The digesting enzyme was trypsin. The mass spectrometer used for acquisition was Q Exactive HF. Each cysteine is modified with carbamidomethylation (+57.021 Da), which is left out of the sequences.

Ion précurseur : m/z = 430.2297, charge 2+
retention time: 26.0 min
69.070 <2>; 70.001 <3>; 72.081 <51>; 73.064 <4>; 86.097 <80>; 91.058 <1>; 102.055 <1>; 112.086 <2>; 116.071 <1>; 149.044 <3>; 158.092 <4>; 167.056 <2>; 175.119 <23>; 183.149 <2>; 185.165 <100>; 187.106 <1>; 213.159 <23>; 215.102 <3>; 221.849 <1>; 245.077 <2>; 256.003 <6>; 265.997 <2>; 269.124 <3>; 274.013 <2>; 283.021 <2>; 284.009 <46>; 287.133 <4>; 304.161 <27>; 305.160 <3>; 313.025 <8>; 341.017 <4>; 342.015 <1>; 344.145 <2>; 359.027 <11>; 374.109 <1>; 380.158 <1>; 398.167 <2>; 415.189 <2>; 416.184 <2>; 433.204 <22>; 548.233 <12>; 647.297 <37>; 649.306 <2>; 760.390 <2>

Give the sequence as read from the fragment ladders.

Precursor (2+) at m/z 430.2297: neutral mass 858.445 Da.

y series, C-terminal end first, starting from the mass of water plus a proton (19.018):
y1 175.119: +156.101 = R
y2 304.161: +129.042 = E
y3 433.204: +129.043 = E
y4 548.233: +115.029 = D
y5 647.297: +99.064 = V
y6 760.390: +113.093 = L/I
Last y ion to MH+: 99.06 = V

The matched peptide reads VIVDEER and has a calculated mass of 858.445 Da. The masses do not tell L from I, so that choice is not read from the ladders.

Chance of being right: 0.99
Explained peaks:
  72.081 imm V
  86.097 imm L/I
  102.055 imm E
  112.086 imm R-NH3
  158.092 y1-NH3
  175.119 y1
  185.165 a2
  187.106 int(VD-CO)
  213.159 b2
  215.102 int(VD)
  245.077 int(DE)
  287.133 y2-NH3
  304.161 y2
  344.145 int(VDE)
  415.189 y3-H2O
  433.204 y3
  548.233 y4
  647.297 y5
  760.390 y6